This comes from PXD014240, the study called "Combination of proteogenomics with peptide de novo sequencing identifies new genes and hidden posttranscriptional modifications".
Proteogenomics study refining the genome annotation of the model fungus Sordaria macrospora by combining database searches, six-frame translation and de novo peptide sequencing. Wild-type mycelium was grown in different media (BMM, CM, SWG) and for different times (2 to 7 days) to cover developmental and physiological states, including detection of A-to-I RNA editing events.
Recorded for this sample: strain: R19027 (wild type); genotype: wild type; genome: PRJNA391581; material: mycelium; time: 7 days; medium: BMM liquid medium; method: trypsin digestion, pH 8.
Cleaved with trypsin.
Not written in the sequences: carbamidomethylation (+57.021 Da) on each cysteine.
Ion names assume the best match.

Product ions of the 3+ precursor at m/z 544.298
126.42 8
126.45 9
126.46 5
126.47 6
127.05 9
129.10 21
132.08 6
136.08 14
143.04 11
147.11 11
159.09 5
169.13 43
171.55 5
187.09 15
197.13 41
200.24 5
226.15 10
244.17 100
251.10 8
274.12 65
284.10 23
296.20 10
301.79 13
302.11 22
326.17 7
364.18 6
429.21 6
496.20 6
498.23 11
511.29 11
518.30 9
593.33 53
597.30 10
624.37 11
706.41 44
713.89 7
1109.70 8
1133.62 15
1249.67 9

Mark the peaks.
  147.11 y1
  244.17 y2
  593.33 y5
  706.41 y6
  302.11 b2
  498.23 b4
  597.30 b5
  129.10 y1-18
  226.15 y2-18
  284.10 b2-18
  274.12 a2
  169.13 internal PV-28
  197.13 internal PV
  251.10 internal SY
  296.20 internal PVV
  364.18 internal LSY
  511.29 internal PVVSQ
  624.37 internal PVVSQI
  136.08 imm(Y)
  159.09 imm(W)

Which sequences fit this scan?
DWPVVSQILSYVPK
Certainty: near certain, 99%
Close rivals: none found

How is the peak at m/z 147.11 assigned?
The identity of the m/z 147.11 peak is y1: the last residue (K), charge 1+.

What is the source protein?
alpha-1,2-Mannosidase (SMACR_03884, A0A8S8ZS51), residues 127 to 140.